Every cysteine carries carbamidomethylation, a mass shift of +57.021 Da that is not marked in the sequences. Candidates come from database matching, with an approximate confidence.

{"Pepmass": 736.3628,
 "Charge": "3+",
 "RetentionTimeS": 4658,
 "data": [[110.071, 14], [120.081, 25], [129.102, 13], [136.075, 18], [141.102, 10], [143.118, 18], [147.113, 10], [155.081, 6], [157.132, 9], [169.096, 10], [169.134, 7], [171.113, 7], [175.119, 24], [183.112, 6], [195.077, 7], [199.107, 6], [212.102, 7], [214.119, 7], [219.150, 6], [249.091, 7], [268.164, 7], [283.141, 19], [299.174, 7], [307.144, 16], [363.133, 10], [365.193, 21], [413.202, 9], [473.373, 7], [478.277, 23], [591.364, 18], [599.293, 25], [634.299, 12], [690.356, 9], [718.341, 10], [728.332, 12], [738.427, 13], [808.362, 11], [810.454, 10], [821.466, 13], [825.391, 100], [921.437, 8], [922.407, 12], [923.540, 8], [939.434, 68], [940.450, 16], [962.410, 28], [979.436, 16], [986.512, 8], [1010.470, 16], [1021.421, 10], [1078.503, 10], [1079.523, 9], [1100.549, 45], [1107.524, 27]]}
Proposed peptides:
1) NLHIIFTM[Oxidation]NPANPEFYNR (99%)
Backbone bonds with an ion: 12 of 17
Order not fixed by the main ion series: N1-H3, T7-M8, F15-N17
Assignments:
ion	m/z
y6	825.391
y7	939.434
b9	1100.549
y9	1107.524
imm(F)	120.081
y4	599.293
y1	175.119
b4	478.277
b3	365.193
int. NPA	283.141
imm(Y)	136.075
b5	591.364
y8	1010.470
imm(H)	110.071
b7-18	821.466
b6	738.427
y7-17	922.407
y5	728.332
y6-17	808.362
int. PA-28	141.102
int. PA	169.096
int. TM[Oxidation]N	363.133
y6^2+	413.202
b8	986.512
int. TM[Oxidation]	249.091
int. NP	212.102

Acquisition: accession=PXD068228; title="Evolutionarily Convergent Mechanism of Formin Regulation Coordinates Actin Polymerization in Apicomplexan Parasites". Taxonomy: Toxoplasma gondii ME49. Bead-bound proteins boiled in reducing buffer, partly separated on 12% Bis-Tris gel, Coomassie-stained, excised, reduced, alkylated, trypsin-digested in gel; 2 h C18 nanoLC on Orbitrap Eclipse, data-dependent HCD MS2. The sample: strain: ME49; extract: in-gel tryptic digest. Proteins were cut into peptides with trypsin. Acquired on Orbitrap Eclipse.